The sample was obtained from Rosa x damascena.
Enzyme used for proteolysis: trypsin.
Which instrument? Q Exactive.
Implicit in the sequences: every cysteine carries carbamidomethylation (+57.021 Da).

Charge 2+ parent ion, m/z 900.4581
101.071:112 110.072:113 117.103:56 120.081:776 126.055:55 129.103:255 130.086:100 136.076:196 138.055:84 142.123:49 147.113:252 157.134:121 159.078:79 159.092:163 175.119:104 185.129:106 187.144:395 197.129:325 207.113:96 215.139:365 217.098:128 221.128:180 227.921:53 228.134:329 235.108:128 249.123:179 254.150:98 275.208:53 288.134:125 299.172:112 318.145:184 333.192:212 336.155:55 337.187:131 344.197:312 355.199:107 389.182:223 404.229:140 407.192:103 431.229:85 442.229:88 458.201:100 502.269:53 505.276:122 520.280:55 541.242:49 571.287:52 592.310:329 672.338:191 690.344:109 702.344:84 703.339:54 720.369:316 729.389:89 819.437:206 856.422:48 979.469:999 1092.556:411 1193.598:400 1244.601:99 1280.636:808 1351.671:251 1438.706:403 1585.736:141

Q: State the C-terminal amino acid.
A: Lysine [K].

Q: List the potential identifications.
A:
1. ITFSASTICVQSTAWK [99%]

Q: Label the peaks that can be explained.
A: immonium Q (101.071) | immonium F (120.081) | y1-H2O (129.103) | y1-NH3 (130.086) | y1 (147.113) | int SA (159.078) | immonium W (159.092) | a2 (187.144) | b2-H2O (197.129) | int FS-CO (207.113) | b2 (215.139) | int FS-H2O (217.098) | int TF-CO (221.128) | int VQ (228.134) | int FS (235.108) | int TF (249.123) | int TFS-H2O (318.145) | y2 (333.192) | int TFS (336.155) | b3-H2O (344.197) | y3 (404.229) | int TFSA (407.192) | b4-H2O (431.229) | b5-H2O (502.269) | y4 (505.276) | b5 (520.280) | y5 (592.310) | b7-H2O (690.344) | y6-NH3 (703.339) | y6 (720.369) | y7 (819.437) | y8 (979.469) | y9 (1092.556) | y10 (1193.598) | y11 (1280.636) | y12 (1351.671) | y13 (1438.706)

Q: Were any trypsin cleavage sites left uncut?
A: No missed cleavages.

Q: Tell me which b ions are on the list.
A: b2 and b5.